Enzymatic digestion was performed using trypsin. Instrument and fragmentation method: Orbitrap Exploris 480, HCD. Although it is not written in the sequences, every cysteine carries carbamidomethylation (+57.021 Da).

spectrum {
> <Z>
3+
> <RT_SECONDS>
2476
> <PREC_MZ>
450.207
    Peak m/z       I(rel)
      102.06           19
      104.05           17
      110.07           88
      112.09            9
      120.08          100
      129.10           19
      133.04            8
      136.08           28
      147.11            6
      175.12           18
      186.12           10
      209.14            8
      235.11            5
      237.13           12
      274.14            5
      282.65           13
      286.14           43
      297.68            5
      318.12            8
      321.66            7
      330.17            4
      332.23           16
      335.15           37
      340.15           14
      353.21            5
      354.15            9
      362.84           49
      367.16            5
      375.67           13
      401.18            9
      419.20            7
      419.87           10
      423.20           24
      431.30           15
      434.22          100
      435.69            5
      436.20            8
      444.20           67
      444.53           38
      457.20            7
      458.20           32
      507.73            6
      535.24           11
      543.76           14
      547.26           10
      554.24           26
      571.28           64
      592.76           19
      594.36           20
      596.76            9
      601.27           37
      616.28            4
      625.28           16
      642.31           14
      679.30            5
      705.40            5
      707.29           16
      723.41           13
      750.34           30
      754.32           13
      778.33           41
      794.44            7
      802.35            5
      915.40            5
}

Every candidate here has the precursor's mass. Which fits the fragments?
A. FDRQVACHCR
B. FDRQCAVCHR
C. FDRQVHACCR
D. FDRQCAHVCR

Chosen: D (FDRQCAHVCR). Matching b and y ions: 9 for A, 14 for B, 9 for C and 18 for D.

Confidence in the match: 99%
Labelled peaks:
120.08 immonium F
434.22 y(3)
110.07 immonium H
444.20 precursor-H2O+++
571.28 y(4)
362.84 y(8)+++
286.14 y(4)++
778.33 b(6)
444.53 precursor-NH3+++
601.27 y(9)++
335.15 y(2)
458.20 b(7)++
750.34 a(6)
592.76 y(9)-NH3++
175.12 y(1)
707.29 b(5)
642.31 y(5)
543.76 y(8)++
237.13 internal HV
535.24 y(8)-NH3++
547.26 b(4)
354.15 b(5)++
112.09 immonium R-NH3
401.18 y(9)+++
209.14 internal HV-CO
133.04 immonium C(cam)
318.12 y(2)-NH3
321.66 y(5)++
419.20 b(3)
457.20 y(7)-NH3++
507.73 b(8)++
802.35 y(6)
274.14 b(4)++
679.30 a(5)
235.11 a(2)